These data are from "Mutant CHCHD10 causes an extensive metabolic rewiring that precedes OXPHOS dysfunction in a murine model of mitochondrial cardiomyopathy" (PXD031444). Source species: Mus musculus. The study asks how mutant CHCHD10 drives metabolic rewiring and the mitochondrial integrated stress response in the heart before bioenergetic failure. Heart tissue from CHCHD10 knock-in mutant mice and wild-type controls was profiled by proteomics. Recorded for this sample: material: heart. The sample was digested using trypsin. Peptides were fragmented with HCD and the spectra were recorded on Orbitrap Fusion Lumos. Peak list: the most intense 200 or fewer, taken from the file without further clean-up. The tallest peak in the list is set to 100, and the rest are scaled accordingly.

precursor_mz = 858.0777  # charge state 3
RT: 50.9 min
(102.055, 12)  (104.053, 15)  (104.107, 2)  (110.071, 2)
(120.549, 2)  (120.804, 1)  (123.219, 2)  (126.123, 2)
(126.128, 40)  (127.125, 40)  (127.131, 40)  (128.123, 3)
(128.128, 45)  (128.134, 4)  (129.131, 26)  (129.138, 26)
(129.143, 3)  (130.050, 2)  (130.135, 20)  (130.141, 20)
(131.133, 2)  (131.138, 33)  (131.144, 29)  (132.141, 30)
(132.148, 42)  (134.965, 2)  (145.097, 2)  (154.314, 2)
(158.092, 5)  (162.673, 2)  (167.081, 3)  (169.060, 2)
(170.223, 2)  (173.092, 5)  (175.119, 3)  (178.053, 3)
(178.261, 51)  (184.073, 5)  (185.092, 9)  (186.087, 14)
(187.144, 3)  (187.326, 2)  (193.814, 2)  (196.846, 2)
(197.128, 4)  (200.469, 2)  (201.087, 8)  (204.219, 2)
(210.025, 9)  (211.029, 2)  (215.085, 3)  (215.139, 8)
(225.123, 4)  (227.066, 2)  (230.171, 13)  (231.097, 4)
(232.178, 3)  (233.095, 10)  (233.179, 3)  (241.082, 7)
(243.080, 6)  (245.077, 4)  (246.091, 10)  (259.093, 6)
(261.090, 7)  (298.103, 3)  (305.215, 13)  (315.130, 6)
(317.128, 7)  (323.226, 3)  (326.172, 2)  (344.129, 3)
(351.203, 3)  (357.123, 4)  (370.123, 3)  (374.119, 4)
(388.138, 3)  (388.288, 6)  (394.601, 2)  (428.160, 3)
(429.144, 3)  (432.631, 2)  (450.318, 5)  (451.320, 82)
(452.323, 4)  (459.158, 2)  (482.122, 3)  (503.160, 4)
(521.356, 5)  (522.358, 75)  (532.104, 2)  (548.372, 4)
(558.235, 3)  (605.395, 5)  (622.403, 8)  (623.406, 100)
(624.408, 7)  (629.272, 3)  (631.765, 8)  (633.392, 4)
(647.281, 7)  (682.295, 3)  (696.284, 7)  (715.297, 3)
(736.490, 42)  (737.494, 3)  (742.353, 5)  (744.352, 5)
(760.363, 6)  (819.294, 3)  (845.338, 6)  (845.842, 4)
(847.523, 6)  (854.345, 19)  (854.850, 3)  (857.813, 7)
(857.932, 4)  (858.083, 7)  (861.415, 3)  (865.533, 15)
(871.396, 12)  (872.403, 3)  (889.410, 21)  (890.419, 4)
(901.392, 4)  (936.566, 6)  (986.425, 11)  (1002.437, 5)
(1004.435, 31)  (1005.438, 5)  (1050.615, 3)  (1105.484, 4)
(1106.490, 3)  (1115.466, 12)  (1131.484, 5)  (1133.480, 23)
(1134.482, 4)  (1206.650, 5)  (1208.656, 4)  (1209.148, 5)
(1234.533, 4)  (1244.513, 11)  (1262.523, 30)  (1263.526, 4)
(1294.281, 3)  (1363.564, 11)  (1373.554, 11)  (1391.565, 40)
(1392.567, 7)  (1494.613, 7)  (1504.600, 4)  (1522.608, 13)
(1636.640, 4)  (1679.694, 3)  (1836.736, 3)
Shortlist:
* EMTERLEDEEEMNAELTAK[TMTpro]	near certain
Chemical formula: C99[13C]7H175N25[15N]2O42S2
Calculated mass: 2571.2005 Da
Error: +4.2 ppm
Cleavages seen: 15 of 18
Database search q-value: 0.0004
Observed mass: 2571.211 Da
Order not fixed by the main ion series: E1-M2, T3-R5
Fragment annotation: 102.055 a1, 104.053 immonium M, 126.123 tag reporter, 126.128 tag reporter, 127.125 tag reporter, 127.131 tag reporter, 128.123 tag reporter, 128.128 tag reporter, 128.134 tag reporter, 129.131 tag reporter, 129.138 tag reporter, 129.143 tag reporter, 130.135 tag reporter, 130.141 tag reporter, 131.133 tag reporter, 131.138 tag reporter, 131.144 tag reporter, 132.141 tag reporter, 132.148 tag reporter, 145.097 internal TA-CO, 158.092 internal NA-CO, 173.092 internal TA, 186.087 internal NA, 187.144 internal LT-CO, 197.128 internal LT-H2O, 201.087 internal AE, 215.139 internal LT, 227.066 internal ED-H2O, 231.097 internal TE, 233.095 a2, 241.082 internal EE-H2O, 243.080 b2-H2O, 245.077 internal ED, 246.091 internal MN, 259.093 internal EE, 261.090 b2, 305.215 intact tag, 315.130 internal NAE, 317.128 internal MNA, 344.129 b3-H2O, 370.123 internal EEE-H2O, 374.119 internal EDE, 388.138 internal EEE, 451.320 y1, 452.323 y1 M+1, 503.160 internal EDEE, 522.358 y2, 558.235 b9-H2O 2+, 605.395 y3-H2O, 623.406 y3, 624.408 y3 M+1, 629.272 b5-H2O, 631.765 b10 2+, 647.281 b5, 696.284 b11 2+, 736.490 y4, 737.494 y4 M+1, 742.353 b6-H2O, 760.363 b6, 845.338 b14-H2O 2+, 845.842 b14-H2O 2+ M+1, 847.523 y5-H2O, 854.345 b14 2+, 854.850 b14 2+ M+1, 861.415 a7, 865.533 y5, 871.396 b7-H2O, 872.403 b7-H2O M+1, 889.410 b7, 890.419 b7 M+1, 936.566 y6, 986.425 b8-H2O, 1004.435 b8, 1005.438 b8 M+1, 1050.615 y7, 1105.484 a9, 1106.490 a9 M+1, 1115.466 b9-H2O, 1133.480 b9, 1134.482 b9 M+1, 1234.533 a10, 1244.513 b10-H2O, 1262.523 b10, 1263.526 b10 M+1, 1363.564 a11, 1373.554 b11-H2O, 1391.565 b11, 1392.567 b11 M+1, 1494.613 a12, 1504.600 b12-H2O, 1522.608 b12, 1636.640 b13, 1836.736 b15